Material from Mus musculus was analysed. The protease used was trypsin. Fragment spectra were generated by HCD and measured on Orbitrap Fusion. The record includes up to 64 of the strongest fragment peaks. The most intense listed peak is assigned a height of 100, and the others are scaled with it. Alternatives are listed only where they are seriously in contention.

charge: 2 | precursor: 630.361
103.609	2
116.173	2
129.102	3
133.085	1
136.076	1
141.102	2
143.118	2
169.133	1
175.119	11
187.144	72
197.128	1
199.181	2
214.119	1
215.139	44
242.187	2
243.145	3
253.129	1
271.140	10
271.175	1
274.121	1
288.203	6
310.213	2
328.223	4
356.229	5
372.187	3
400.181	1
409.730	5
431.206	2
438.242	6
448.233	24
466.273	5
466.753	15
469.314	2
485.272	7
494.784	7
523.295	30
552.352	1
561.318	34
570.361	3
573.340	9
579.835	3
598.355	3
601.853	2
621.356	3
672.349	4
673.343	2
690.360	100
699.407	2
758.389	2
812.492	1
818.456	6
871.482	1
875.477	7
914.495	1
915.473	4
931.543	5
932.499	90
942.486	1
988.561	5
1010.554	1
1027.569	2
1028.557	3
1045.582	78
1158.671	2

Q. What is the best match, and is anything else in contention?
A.
* TLLK(gg)EIC(cam)LR [99%]

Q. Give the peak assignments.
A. y1 at 175.12, y2 at 288.20, y3 at 448.23, y4 at 561.32, y5 at 690.36, y6 at 932.50, y6++ at 466.75, y7 at 1045.58, y7++ at 523.30, y8 at 1158.67, y8++ at 579.84, b2 at 215.14, b3 at 328.22, b4 at 570.36, b5 at 699.41, b6 at 812.49, y2-NH3 at 271.18, y3-NH3 at 431.21, y5-H2O at 672.35, y6-H2O at 914.50, y6-NH3 at 915.47, y7-H2O at 1027.57, y7-NH3 at 1028.56, b2-H2O at 197.13, b3-H2O at 310.21, b4-H2O at 552.35, a2 at 187.14, parent-H2O++ at 621.36, internal IC(cam) at 274.12, internal LK(gg) at 356.23, internal K(gg)E at 372.19, internal LLK(gg) at 469.31, internal LK(gg)E at 485.27, internal LLK(gg)E at 598.36

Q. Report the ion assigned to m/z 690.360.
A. Peak at m/z 690.360, assigned y5: the last 5 residues (EICLR), charge 1+.

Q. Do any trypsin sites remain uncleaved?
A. No missed cleavages.

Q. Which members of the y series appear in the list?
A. y1, y2, y3, y4, y5, y6, y7 and y8.

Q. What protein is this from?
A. Interferon-inducible GTPase 1 (Iigp1, Q9QZ85), residues 404 to 412; number of other genes with the same peptide: 2.